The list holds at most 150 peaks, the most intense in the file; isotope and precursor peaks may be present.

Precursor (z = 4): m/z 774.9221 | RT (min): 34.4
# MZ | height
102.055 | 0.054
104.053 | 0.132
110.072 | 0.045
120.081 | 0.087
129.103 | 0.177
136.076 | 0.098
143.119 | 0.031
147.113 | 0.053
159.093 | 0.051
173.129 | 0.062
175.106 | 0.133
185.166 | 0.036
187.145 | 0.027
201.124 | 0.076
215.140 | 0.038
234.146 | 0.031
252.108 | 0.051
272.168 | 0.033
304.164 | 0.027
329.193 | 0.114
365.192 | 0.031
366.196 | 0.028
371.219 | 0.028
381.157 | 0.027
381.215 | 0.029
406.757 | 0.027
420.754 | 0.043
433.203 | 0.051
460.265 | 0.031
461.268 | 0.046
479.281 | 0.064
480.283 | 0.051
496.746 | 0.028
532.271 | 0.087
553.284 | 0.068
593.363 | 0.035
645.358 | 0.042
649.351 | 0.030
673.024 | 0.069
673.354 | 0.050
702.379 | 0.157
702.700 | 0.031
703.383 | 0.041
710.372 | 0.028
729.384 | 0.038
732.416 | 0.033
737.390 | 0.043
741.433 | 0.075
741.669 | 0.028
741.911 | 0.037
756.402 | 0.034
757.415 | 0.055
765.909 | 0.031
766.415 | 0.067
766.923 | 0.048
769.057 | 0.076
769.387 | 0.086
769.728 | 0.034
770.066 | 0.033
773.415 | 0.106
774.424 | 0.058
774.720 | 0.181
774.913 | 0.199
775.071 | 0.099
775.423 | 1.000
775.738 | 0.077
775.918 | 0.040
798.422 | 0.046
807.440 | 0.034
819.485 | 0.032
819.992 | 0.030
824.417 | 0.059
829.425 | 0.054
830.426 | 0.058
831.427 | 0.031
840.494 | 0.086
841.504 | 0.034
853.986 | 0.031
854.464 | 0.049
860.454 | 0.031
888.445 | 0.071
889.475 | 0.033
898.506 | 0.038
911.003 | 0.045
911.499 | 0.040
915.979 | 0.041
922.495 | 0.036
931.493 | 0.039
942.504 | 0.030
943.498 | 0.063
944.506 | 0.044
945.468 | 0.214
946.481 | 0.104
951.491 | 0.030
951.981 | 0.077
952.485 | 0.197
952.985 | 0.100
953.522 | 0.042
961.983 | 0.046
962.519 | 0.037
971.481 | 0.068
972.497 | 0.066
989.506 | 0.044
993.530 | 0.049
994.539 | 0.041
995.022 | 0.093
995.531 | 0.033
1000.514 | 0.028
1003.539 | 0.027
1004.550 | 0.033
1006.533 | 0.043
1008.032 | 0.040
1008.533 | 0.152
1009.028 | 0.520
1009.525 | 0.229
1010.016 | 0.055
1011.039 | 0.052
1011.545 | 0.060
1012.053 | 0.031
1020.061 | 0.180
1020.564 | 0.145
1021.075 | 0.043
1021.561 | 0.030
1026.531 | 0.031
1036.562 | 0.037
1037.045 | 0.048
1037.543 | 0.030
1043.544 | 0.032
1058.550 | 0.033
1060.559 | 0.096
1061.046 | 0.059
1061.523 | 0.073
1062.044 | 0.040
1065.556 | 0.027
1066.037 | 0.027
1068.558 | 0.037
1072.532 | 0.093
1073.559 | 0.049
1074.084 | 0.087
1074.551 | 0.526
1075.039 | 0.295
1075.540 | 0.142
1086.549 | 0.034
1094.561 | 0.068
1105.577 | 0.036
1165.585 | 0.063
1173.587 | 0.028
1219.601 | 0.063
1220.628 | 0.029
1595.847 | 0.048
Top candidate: LAK(+14.02)ATGANVITNIKDLSAQDLGDAGLVEER (speculative)
Measured neutral mass: 3095.659 Da
Matched peaks:
y9 945.468
b20(2+) 1020.061
y6 702.379
b20(2+) iso1 1020.564
y4 532.271
b9 840.494
b8 741.433
y8 888.445
E immonium 102.055
y3 433.203
b9(2+) 420.754
b20(2+) iso2 1021.075
y5 645.358
y6 iso1 703.383
b9 iso1 841.504
y10 1058.550
b16(2+) 819.485
b17-H2O(2+) 853.986
b16(2+) iso1 819.992
y11 1173.587
b8(2+) 371.219
y2 304.164

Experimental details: The study's record names Nitratidesulfovibrio vulgaris str. Hildenborough and Methanococcus maripaludis S2. The sample: treatment: monoculture; material: whole cells; medium: CCMA medium, anaerobic, 37 °C; time: stationary phase. Digested with trypsin. Fragmentation was carried out by HCD, with Orbitrap Exploris 480 as the instrument.